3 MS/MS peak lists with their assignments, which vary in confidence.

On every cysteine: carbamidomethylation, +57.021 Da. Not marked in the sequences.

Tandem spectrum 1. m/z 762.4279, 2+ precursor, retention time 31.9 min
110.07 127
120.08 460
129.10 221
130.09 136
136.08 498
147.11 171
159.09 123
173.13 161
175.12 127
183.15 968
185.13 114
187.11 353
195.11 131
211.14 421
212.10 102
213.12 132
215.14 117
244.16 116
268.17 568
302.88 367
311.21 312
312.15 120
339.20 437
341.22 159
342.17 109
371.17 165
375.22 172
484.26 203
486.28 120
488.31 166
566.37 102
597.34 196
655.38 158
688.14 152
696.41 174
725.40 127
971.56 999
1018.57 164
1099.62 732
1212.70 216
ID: DVPLGAPLCIIVEK
Conf.: high, 99%
Runners-up: nothing close
Modifications: only the fixed ones | Formula: C69H118N16O20S | Monoisotopic mass: 1522.8429 Da | Protein: Dihydrolipoyllysine-residue acetyltransferase component of pyruvate dehydrogenase complex, mitochondrial (Dlat, Q8BMF4) | Position in protein: 282-295 | Residues the ladder does not order: D1-V2, G5-A6, P7-I10, V12-E13
Marked peaks:
971.56 y8
1099.62 y10
268.17 int(PLG)
339.20 int(PLGA)
187.11 a2
129.10 y1-H2O
1212.70 y11
484.26 int(PLCI)
597.34 int(PLCII)
696.41 int(PLCIIV)
375.22 y3
147.11 y1
488.31 y4
371.17 int(PLC)
655.38 y12++
130.09 y1-NH3
486.28 y8++
312.15 b3

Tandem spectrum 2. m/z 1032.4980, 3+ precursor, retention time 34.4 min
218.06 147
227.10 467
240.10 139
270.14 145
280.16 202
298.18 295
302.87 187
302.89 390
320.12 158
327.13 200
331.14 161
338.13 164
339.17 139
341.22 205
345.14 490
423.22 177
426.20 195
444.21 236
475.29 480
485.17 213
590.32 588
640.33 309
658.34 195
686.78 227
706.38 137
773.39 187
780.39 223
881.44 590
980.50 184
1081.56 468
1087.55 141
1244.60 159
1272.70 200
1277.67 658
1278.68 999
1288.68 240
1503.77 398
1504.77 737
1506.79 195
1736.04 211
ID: no reliable match

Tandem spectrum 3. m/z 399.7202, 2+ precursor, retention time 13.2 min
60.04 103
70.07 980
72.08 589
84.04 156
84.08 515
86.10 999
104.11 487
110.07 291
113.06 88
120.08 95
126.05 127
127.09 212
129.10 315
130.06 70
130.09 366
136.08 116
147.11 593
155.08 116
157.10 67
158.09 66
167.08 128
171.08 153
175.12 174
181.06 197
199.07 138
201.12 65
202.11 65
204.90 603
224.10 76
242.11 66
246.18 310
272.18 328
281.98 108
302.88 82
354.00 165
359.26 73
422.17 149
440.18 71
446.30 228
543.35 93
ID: no reliable match

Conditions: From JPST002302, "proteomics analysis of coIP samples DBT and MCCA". In terms of species, the sample is from Mus musculus. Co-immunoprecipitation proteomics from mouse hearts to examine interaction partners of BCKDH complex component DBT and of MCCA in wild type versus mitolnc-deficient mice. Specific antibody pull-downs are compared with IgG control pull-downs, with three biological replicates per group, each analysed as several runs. Sample conditions: treatment: anti-MCCA antibody pull-down. For digestion, trypsin was used. The instrument was Q Exactive, and the fragmentation method was HCD.